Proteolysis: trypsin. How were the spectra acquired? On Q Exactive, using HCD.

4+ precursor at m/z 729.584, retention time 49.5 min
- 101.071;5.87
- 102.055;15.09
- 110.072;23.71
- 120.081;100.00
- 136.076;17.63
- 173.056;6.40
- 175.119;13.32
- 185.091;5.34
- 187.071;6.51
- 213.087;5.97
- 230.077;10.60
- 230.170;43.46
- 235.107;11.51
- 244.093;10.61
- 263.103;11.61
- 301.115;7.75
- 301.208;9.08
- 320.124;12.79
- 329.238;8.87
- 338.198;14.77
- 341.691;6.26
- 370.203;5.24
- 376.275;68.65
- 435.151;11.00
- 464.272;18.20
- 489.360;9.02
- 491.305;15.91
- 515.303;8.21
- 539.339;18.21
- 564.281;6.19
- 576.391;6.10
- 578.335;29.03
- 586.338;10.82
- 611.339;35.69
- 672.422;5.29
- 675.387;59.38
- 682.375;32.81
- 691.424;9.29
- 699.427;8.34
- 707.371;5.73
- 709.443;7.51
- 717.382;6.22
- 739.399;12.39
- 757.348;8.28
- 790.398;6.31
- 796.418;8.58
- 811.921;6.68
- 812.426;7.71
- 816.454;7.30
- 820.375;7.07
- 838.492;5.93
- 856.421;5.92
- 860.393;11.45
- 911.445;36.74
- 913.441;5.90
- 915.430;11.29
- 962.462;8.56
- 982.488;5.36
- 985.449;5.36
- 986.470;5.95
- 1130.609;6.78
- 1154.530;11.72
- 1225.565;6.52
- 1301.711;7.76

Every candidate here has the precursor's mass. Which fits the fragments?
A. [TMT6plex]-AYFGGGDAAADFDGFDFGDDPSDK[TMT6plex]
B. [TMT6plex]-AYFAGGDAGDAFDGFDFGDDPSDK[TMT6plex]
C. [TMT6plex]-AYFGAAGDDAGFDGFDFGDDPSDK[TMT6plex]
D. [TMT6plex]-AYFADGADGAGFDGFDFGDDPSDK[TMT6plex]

B, i.e. [TMT6plex]-AYFAGGDAGDAFDGFDFGDDPSDK[TMT6plex].

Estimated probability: 99%
Explained peaks: 376.28 -> y1, 491.31 -> y2, 578.34 -> y3, 675.39 -> y4, 338.20 -> y4^2, 962.46 -> y7, 301.21 -> b1, 464.27 -> b2, 611.34 -> b3, 682.38 -> b4, 739.40 -> b5, 796.42 -> b6, 911.45 -> b7, 982.49 -> b8, 1154.53 -> b10, 1225.57 -> b11, 173.06 -> int(GD), 185.09 -> int(PS), 187.07 -> int(DA), 213.09 -> int(DP), 230.08 -> int(GGD), 235.11 -> int(FD-CO), 244.09 -> int(GDA), 263.10 -> int(FD), 301.12 -> int(AGGD), 320.12 -> int(FDG), 435.15 -> int(DGFD), 120.08 -> imm F, 136.08 -> imm Y, 230.17 -> cleaved tag